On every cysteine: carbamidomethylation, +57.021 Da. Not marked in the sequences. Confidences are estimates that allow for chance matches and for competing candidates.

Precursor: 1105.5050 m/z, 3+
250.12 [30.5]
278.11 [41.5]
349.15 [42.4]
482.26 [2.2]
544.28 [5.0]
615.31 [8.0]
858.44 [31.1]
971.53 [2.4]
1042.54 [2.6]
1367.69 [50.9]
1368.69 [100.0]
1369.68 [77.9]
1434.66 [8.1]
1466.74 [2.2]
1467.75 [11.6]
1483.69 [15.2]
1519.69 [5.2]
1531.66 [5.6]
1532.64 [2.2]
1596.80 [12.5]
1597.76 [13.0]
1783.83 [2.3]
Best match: NYAVDFDGDGHINIWNNPDDAIGSVASYFK, 90%
Modifications: none
Theoretical neutral mass: 3313.4952 Da
Error: -0.6 ppm
Matched intensity: 59%
Measured neutral mass: 3313.493 Da
Annotated peaks: a2+ at 250.12, b2+ at 278.11, b3+ at 349.15, y4+ at 544.28, y5+ at 615.31, y8+ at 858.44, y9+ at 971.53, y10+ at 1042.54, y13+ at 1369.68, y14+ at 1483.69, b14+ at 1531.66, y15+ at 1597.76, y16+ at 1783.83

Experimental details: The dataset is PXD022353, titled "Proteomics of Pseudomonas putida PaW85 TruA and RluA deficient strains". Derived from Pseudomonas putida KT2440. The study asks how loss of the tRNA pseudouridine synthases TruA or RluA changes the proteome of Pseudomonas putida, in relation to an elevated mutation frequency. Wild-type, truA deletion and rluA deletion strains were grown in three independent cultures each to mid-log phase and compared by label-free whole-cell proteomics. The sample: strain: PaW85 (KT2440 isogenic); material: whole cells; genotype: rluA deletion; medium: M9 glucose + casamino acids; time: mid-log phase. Proteins were proteolysed with trypsin. Instrument: LTQ Orbitrap XL.